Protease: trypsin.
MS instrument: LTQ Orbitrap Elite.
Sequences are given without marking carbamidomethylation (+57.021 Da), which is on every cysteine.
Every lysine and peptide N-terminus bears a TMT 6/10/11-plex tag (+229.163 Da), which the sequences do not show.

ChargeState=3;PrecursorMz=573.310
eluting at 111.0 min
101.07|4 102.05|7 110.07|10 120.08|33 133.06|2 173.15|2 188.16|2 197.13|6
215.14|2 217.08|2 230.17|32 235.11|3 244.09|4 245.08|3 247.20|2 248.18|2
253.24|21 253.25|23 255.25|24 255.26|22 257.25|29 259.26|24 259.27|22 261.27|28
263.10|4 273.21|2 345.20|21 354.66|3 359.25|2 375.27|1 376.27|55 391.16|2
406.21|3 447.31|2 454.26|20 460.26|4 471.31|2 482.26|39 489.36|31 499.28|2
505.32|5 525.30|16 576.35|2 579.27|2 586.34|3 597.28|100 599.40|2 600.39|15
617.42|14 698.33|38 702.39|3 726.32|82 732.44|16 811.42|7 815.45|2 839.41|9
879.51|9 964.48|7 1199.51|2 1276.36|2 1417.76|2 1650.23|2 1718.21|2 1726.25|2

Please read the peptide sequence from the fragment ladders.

The neutral mass calculated from the precursor m/z 573.310 and charge 3+ is 1716.908 Da.

Start at 19.018 (water plus a proton) and follow the y series from the C-terminus:
y1 376.27: +357.25 = K(+229.16)
y2 489.36: +113.09 = L/I
y3 617.42: +128.06 = Q
y4 732.44: +115.02 = D
y5 879.51: +147.07 = F
Delta (MH+ - last y): 838.41 = an unread stretch

b series read N-terminus first; origin at a proton (1.007):
b1 345.20: +344.19 = D with the terminal +229.16
b2 482.26: +137.06 = H
b3 597.28: +115.02 = D
b4 726.32: +129.04 = E
b5 839.41: +113.09 = L/I

DHDEIFDQLK matches; calculated mass 1716.909 Da. These steps cannot tell L from I.

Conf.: high, 99%
Identified fragments: 101.07: Q immonium, 102.05: E immonium, 110.07: H immonium, 120.08: F immonium, 217.08: DE-CO internal, 230.17: cleaved tag, 235.11: FD-CO internal, 244.09: DQ internal, 245.08: DE internal, 263.10: FD internal, 345.20: b1, 354.66: b4-H2O^2, 359.25: y1-NH3, 376.27: y1, 391.16: FDQ internal, 454.26: a2, 482.26: b2, 489.36: y2, 579.27: b3-H2O, 597.28: b3, 599.40: y3-H2O, 600.39: y3-NH3, 617.42: y3, 698.33: a4, 726.32: b4, 732.44: y4, 811.42: a5, 839.41: b5, 879.51: y5